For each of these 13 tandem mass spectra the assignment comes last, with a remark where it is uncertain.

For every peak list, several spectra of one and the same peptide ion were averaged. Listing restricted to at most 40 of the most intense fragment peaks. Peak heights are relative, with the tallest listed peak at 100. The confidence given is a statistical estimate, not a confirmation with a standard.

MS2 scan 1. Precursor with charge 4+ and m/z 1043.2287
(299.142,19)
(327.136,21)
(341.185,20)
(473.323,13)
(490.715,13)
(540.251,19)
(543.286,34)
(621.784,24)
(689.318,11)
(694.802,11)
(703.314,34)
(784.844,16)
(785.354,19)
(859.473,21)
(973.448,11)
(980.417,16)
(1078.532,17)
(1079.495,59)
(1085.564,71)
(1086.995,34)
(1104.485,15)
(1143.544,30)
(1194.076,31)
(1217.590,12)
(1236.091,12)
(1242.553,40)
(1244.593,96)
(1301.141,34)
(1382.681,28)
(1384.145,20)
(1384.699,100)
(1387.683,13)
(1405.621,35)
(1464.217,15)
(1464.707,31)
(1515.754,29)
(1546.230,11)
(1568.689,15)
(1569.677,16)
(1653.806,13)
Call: MYGEKQENVYYYITTLNEN(+0.98)YHMPAMPEGAEEGIRK
Conf.: 50%
Could also be: MYGEKQENVYYYITTLN(+0.98)ENYHMPAMPEGAEEGIRK (confidence 40%)
Source protein: Pyruvate dehydrogenase E1 component (aceE, P0AFG8)
Position in protein: 678-712
Peaks accounted for for the first candidate: internal-YY-CO at 299.142; internal-YY at 327.136; y4+ at 473.323; b8++ at 490.715; b9++ at 540.251; y10++ at 543.286; b10++ at 621.784; b11-NH3++ at 694.802; b11++ at 703.314; b12++ at 784.844; b12++ iso1 at 785.354; y8+ at 859.473; b8+ at 980.417; b9+ at 1079.495; y10+ at 1085.564; b27+++ at 1104.485; y22-H2O++ at 1236.091; b10+ at 1242.553; y13+ at 1384.699; b11+ at 1405.621; y25++ at 1464.707; y14+ at 1515.754; y26++ at 1546.230; b12+ at 1568.689; b12+ iso1 at 1569.677

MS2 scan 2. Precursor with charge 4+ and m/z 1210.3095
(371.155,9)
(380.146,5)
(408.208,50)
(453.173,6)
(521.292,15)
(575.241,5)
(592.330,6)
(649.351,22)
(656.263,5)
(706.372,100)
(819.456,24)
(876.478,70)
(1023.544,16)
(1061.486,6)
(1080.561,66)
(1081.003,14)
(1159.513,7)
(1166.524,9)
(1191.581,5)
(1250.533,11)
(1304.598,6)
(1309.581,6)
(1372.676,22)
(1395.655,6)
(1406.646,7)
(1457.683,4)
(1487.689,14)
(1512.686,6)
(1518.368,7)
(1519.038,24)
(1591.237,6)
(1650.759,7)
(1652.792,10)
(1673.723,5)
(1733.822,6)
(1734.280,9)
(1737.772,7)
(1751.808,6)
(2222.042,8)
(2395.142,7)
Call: NGNPSGEGFTSGVTNN(+0.98)GRDALRQNGDGVGGSITYDYEGFGIGGAISSSK
Conf.: 60%
Could also be: NGNPSGEGFTSGVTNNGRDALRQN(+0.98)GDGVGGSITYDYEGFGIGGAISSSK (confidence 15%); NGNPSGEGFTSGVTN(+0.98)NGRDALRQNGDGVGGSITYDYEGFGIGGAISSSK (confidence 5%)
Source protein: Outer membrane porin C (ompC, P06996)
Position in protein: 174-222
Peaks accounted for for the first candidate: internal-PSGE at 371.155; internal-TYD at 380.146; y4+ at 408.208; b5-NH3+ at 453.173; y5+ at 521.292; internal-PSGEGF at 575.241; y6+ at 592.330; y7+ at 649.351; b7+ at 656.263; y8+ at 706.372; y9+ at 819.456; y10+ at 876.478; y11+ at 1023.544; y12+ at 1080.561; y14+ at 1372.676; b29-H2O++ at 1406.646; y15+ at 1487.689; y46+++ at 1518.368; y16+ at 1650.759; y33++ at 1652.792; y17+ at 1751.808; y23+ at 2222.042

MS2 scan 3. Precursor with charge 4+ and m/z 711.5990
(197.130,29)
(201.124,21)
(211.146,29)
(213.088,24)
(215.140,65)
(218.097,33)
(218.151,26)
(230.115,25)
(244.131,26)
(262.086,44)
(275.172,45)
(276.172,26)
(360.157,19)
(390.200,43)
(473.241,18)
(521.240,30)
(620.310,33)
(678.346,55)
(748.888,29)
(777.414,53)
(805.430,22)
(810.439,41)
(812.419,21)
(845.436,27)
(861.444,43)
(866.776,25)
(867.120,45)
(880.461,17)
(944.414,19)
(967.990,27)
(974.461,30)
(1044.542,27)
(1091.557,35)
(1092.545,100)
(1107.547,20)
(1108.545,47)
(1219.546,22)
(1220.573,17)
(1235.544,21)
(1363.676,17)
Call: NM(+15.99)FIRPSDEELAGFKPDFIVMN(+0.98)GAK
Conf.: 90%
Formula: C127H195N31O39S2
Theoretical neutral mass: 2842.3670 Da
Share of listed intensity explained: 41%
Source protein: Phosphoenolpyruvate carboxykinase (ATP) (pckA, P22259)
Position in protein: 150-174
Peaks accounted for: y2-NH3+ at 201.124; y2+ at 218.151; b2+ at 262.086; y3+ at 275.172; internal-PDF at 360.157; y4+ at 390.200; internal-PDFI at 473.241; y5+ at 521.240; y6+ at 620.310; b5+ at 678.346; y22+++ at 812.419; y23+++ at 861.444; y8+ at 880.461; y10+ at 1092.545; b10+ at 1235.544

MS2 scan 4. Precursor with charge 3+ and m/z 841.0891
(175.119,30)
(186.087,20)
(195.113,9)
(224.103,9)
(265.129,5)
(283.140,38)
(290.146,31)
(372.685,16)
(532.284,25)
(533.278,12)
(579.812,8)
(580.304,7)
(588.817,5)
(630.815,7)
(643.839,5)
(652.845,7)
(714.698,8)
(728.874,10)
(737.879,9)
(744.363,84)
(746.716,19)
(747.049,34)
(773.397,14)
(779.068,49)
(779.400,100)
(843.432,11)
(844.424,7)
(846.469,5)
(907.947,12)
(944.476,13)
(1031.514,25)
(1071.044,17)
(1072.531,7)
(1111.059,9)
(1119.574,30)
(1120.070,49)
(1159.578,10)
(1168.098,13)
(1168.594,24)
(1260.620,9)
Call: N(+0.98)APPPTKPVETQTQSTVPDKNDR
Conf.: 99%
Formula: C106H173N31O40
Theoretical neutral mass: 2520.2456 Da
Share of listed intensity explained: 79%
Source protein: LPS-assembly lipoprotein LptM (lptM, P0ADN6)
Position in protein: 34-56
Peaks accounted for: y1+ at 175.119; internal-PP at 195.113; y2+ at 290.146; y6++ at 372.685; y4+ at 532.284; y11++ at 630.815; y6+ at 744.363; y20+++ at 746.716; y20+++ iso1 at 747.049; y21+++ at 779.068; y21+++ iso1 at 779.400; y7+ at 843.432; y7+ iso1 at 844.424; y16++ at 907.947; y8+ at 944.476; y9+ at 1031.514; y19++ at 1071.044; y20-NH3++ at 1111.059; y20++ at 1119.574; y20++ iso1 at 1120.070; y10+ at 1159.578; y21++ at 1168.098; y21++ iso1 at 1168.594; y11+ at 1260.620

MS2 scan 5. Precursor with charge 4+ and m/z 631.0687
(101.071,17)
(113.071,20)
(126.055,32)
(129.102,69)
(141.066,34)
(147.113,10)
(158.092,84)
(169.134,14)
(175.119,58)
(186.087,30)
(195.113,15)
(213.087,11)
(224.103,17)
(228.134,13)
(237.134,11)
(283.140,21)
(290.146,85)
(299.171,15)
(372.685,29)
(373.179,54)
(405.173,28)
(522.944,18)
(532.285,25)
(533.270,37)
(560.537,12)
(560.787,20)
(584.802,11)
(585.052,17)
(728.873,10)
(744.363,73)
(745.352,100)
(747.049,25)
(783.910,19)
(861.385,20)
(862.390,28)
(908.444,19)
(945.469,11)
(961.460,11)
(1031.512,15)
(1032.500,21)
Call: NAPPPTKPVETQTQSTVPN(+0.98)KN(+0.98)DR
Conf.: 99%
Formula: C106H173N31O40
Theoretical neutral mass: 2520.2456 Da
Share of listed intensity explained: 58%
Peaks accounted for: Q immonium at 101.071; a2+ at 158.092; y1+ at 175.119; b2+ at 186.087; internal-PP at 195.113; internal-PN(+0.98) at 213.087; b3+ at 283.140; y2+ at 290.146; y6++ at 373.179; y3+ at 405.173; y4+ at 533.270; y20++++ at 560.537; y20++++ iso1 at 560.787; y21++++ at 584.802; y21++++ iso1 at 585.052; y6+ at 745.352; y20+++ at 747.049; y16++ at 908.444; y8+ at 945.469; y9+ at 1032.500

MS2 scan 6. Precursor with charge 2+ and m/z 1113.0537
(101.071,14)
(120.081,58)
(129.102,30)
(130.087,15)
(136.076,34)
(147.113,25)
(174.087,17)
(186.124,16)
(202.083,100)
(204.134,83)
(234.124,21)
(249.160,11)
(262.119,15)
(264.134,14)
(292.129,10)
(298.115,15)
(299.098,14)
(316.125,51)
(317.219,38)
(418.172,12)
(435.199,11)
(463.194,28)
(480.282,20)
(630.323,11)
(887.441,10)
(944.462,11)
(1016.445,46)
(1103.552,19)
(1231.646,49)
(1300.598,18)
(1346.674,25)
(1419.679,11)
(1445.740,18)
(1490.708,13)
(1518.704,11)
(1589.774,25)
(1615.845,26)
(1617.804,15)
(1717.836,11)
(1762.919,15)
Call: NSNFFGLVDGLNFAVQYLGK plus a sodium ion in place of a proton (+21.982 Da), site not determined
Conf.: 99%
Source protein: Outer membrane porin F (ompF, P02931)
Position in protein: 163-182
Peaks accounted for: Q immonium at 101.071; F immonium at 120.081; y1-H2O+ at 129.102; y1-NH3+ at 130.087; Y immonium at 136.076; y1+ at 147.113; a2+ at 174.087; y2-H2O+ at 186.124; b2+ at 202.083; y2+ at 204.134; internal-NF-CO at 234.124; internal-NF at 262.119; internal-QY-CO at 264.134; internal-QY at 292.129; b3-H2O+ at 298.115; b3-NH3+ at 299.098; b3+ at 316.125; y3+ at 317.219; a4+ at 435.199; b4+ at 463.194; y4+ at 480.282; b9+ at 1016.445; b12+ at 1300.598; y12+ at 1346.674; y13+ at 1445.740; a14+ at 1490.708; b14+ at 1518.704; y15+ at 1615.845; y16+ at 1762.919

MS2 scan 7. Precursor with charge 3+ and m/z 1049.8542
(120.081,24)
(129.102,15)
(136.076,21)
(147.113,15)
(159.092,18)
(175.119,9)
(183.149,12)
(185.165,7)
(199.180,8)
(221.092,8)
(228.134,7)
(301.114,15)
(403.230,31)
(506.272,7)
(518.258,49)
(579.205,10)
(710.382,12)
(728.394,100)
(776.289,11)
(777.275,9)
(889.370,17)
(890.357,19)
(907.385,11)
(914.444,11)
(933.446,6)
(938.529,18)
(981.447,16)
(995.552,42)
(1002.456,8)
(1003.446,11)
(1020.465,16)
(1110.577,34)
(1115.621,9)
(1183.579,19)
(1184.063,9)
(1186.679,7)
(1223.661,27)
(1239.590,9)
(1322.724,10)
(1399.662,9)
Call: N(+0.98)GQYDNTIILFTSDNGAVIDGPLPLN(+0.98)GAQK
Conf.: 90%
Formula: C138H215N35O49
Theoretical neutral mass: 3146.5408 Da
Share of listed intensity explained: 75%
Source protein: Uncharacterized sulfatase YdeN (ydeN, P77318)
Position in protein: 332-361
Peaks accounted for: F immonium at 120.081; y1-H2O+ at 129.102; Y immonium at 136.076; y1+ at 147.113; internal-GAV at 228.134; b3+ at 301.114; y4+ at 403.230; y5+ at 518.258; b5+ at 579.205; y7+ at 728.394; b7-H2O+ at 776.289; b7-NH3+ at 777.275; b8-H2O+ at 889.370; b8-NH3+ at 890.357; b8+ at 907.385; y9+ at 938.529; y10+ at 995.552; b9-H2O+ at 1002.456; b9-NH3+ at 1003.446; b9+ at 1020.465; y11+ at 1110.577; y12+ at 1223.661; y13+ at 1322.724

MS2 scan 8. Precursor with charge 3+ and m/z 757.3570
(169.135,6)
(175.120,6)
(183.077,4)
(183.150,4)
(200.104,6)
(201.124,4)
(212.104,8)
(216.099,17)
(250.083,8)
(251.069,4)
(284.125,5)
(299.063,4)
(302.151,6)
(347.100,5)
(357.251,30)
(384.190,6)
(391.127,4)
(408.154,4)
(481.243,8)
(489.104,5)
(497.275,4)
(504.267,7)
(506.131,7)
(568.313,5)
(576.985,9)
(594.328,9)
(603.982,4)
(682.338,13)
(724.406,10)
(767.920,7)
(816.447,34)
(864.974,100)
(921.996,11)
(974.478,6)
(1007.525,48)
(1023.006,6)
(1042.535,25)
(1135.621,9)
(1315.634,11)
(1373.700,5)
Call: MT(+79.97)N(+0.98)NPPSAQIKPGEYGFPLK
Conf.: 65%
Could also be: MT(+79.97)NN(+0.98)PPSAQIKPGEYGFPLK (confidence 25%)
Source protein: Aldehyde dehydrogenase B (aldB, P37685)
Position in protein: 1-20
Peaks accounted for for the first candidate: internal-AQ at 200.104; internal-NP at 212.104; internal-PGE at 284.125; internal-GFP at 302.151; y3+ at 357.251; internal-PSAQ at 384.190; internal-PPSAQ at 481.243; internal-PSAQI at 497.275; y9++ at 504.267; y10++ at 568.313; internal-PPSAQI at 594.328; y6+ at 724.406; y14++ at 767.920; y15++ at 816.447; y16++ at 864.974; y17++ at 921.996; y9+ at 1007.525; y10+ at 1135.621

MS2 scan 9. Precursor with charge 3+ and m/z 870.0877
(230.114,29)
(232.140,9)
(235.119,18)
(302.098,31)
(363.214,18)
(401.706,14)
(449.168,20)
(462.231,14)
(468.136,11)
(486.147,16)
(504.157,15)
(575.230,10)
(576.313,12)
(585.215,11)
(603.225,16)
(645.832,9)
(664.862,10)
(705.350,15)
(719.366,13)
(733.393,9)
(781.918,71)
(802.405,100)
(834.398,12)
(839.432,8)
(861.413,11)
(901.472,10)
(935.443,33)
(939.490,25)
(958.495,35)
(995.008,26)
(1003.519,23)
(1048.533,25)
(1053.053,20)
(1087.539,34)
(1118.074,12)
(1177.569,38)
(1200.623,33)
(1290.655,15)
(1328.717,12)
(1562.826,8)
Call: N(+0.98)N(+0.98)GSEVQSLDPHKIEGVPESNISR
Conf.: 99%
Formula: C108H174N32O43
Theoretical neutral mass: 2607.2413 Da
Share of listed intensity explained: 67%
Source protein: Periplasmic oligopeptide-binding protein OppA (oppA, P23843)
Position in protein: 44-67
Peaks accounted for: internal-PH at 235.119; internal-PHK at 363.214; y7++ at 401.706; b5-H2O+ at 486.147; b5+ at 504.157; a6+ at 575.230; y5+ at 576.313; b6-H2O+ at 585.215; b6+ at 603.225; y12++ at 664.862; y6+ at 705.350; y13++ at 733.393; y14++ at 781.918; y7+ at 802.405; y15++ at 839.432; y8+ at 901.472; y17++ at 939.490; y9+ at 958.495; y18-NH3++ at 995.008; y18++ at 1003.519; y19++ at 1053.053; y10+ at 1087.539; y11+ at 1200.623; y12+ at 1328.717; y14+ at 1562.826

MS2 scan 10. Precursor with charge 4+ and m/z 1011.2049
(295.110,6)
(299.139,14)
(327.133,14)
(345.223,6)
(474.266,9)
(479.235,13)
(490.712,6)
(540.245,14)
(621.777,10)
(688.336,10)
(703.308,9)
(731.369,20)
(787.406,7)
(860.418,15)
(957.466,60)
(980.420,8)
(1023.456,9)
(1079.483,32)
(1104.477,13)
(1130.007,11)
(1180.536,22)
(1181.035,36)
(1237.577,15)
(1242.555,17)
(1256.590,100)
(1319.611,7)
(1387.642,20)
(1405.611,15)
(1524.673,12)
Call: MYGEKQENVYYYITTLN(+0.98)ENYHMPAMPEGAEEGIR
Conf.: 45%
Could also be: MYGEKQENVYYYITTLNEN(+0.98)YHMPAMPEGAEEGIR (confidence 45%)
Source protein: Pyruvate dehydrogenase E1 component (aceE, P0AFG8)
Position in protein: 678-711
Peaks accounted for for the first candidate: b2+ at 295.110; internal-YY-CO at 299.139; internal-YY at 327.133; y3+ at 345.223; y4+ at 474.266; y9++ at 479.235; b8++ at 490.712; b9++ at 540.245; b10++ at 621.777; b11++ at 703.308; y7+ at 731.369; y8+ at 860.418; y9+ at 957.466; b8+ at 980.420; y18++ at 1023.456; b9+ at 1079.483; b27+++ at 1104.477; y21++ at 1181.035; y22++ at 1237.577; b10+ at 1242.555; y12+ at 1256.590; y13+ at 1387.642; b11+ at 1405.611; y14+ at 1524.673

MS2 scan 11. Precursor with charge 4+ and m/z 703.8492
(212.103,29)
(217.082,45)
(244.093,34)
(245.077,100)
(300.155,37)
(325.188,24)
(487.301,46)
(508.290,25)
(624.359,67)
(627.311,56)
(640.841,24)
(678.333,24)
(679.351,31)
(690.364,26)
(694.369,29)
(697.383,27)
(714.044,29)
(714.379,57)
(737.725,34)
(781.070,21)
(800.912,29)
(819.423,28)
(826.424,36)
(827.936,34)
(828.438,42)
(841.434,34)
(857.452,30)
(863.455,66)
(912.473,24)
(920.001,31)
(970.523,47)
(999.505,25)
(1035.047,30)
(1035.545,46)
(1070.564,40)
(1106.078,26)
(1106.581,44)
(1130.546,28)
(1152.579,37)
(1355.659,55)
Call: N(+0.98)ELN(+0.98)EAAETLANFLKDDANIHAIQR
Conf.: 99%
Formula: C120H190N34O44
Theoretical neutral mass: 2811.3675 Da
Share of listed intensity explained: 62%
Source protein: Phosphoheptose isomerase (gmhA, P63224)
Position in protein: 8-32
Peaks accounted for: a2+ at 217.082; b2+ at 245.077; y4+ at 487.301; y5+ at 624.359; y11++ at 640.841; y18+++ at 690.364; y12++ at 697.383; y19+++ at 714.044; y19+++ iso1 at 714.379; y20+++ at 737.725; y14-NH3++ at 819.423; y14++ at 827.936; y14++ iso1 at 828.438; y15++ at 863.455; y16++ at 920.001; y17++ at 970.523; y18++ at 1035.047; y18++ iso1 at 1035.545; y19++ at 1070.564; y20++ at 1106.078; y20++ iso1 at 1106.581; y10+ at 1152.579

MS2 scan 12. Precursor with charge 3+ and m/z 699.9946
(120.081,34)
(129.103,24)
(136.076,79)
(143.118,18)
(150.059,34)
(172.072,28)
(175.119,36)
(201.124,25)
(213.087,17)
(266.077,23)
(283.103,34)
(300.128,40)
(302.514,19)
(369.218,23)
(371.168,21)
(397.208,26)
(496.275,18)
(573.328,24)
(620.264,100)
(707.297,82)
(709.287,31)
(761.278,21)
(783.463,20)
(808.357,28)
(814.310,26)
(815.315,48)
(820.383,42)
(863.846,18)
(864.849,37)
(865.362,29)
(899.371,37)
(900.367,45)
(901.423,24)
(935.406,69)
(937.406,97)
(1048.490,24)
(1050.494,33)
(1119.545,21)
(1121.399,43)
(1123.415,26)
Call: NHLN(+0.98)GN(+0.98)GVEIIDISPMGC(+57.02)R
Conf.: 65%
Could also be: N(+0.98)HLN(+0.98)GNGVEIIDISPMGC(+57.02)R (confidence 15%); N(+0.98)HLNGN(+0.98)GVEIIDISPMGC(+57.02)R (confidence 15%)
Source protein: S-ribosylhomocysteine lyase (luxS, P45578)
Position in protein: 66-84
Peaks accounted for for the first candidate: y1+ at 175.119; y5+ at 620.264; y6+ at 707.297; b7+ at 709.287; b8+ at 808.357; y7+ at 820.383; y8+ at 935.406; b9+ at 937.406; y9+ at 1048.490; b10+ at 1050.494

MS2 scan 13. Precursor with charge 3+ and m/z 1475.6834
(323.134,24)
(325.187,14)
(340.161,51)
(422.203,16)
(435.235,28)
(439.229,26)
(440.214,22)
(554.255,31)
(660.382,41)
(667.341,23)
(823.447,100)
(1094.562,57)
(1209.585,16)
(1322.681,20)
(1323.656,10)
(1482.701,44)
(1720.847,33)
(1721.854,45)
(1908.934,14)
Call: NPQVDIAEDN(+0.98)AFFPSEYSLSQYTSPVSDLDGVDYPKPYR
Conf.: 85%
Formula: C199H286N46O69
Theoretical neutral mass: 4424.0285 Da
Share of listed intensity explained: 91%
Source protein: Protein/nucleic acid deglycase 1 (hchA, P31658)
Position in protein: 8-46
Peaks accounted for: b3-NH3+ at 323.134; internal-PQV at 325.187; b3+ at 340.161; b4-NH3+ at 422.203; y3+ at 435.235; b4+ at 439.229; internal-PQVD at 440.214; b5+ at 554.255; y5+ at 660.382; b6+ at 667.341; y6+ at 823.447; y9+ at 1094.562; y10+ at 1209.585; y11+ at 1322.681; y15+ at 1720.847; y15+ iso1 at 1721.854; y17+ at 1908.934

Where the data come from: The material is from Escherichia coli. Spectra were acquired by HCD fragmentation.